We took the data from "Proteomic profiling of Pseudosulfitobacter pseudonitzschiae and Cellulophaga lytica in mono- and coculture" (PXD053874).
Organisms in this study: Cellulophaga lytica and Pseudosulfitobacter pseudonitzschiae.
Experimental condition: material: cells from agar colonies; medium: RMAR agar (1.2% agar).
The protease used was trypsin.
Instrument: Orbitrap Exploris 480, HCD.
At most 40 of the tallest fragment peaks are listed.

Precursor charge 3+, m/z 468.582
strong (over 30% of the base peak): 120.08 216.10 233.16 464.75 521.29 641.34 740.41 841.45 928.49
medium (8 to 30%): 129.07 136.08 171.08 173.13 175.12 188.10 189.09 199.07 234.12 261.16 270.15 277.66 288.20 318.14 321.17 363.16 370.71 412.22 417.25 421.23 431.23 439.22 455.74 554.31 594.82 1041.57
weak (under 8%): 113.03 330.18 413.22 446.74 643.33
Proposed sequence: TNFLSTVSHELR
Confidence: 0.99
Matched intensity: 83% | Protein: histidine kinase (Celly_0590, F0RAN2) | Position in protein: 366-377 | Measured neutral mass: 1402.724 Da | Residues the ladder does not order: T1-N2
Peak annotations:
175.12: y1+
288.20: y2+
417.25: y3+
554.31: y4+
277.66: y4++
641.34: y5+
321.17: y5++
740.41: y6+
370.71: y6++
841.45: y7+
421.23: y7++
928.49: y8+
464.75: y8++
1041.57: y9+
521.29: y9++
594.82: y10++
216.10: b2+
363.16: b3+
412.22: y7-H2O++
455.74: y8-H2O++
643.33: y11-NH3++
199.07: b2-NH3+
188.10: a2+
171.08: int(ST-H2O)
189.09: int(ST)
233.16: int(FL-CO)
261.16: int(FL)
120.08: imm F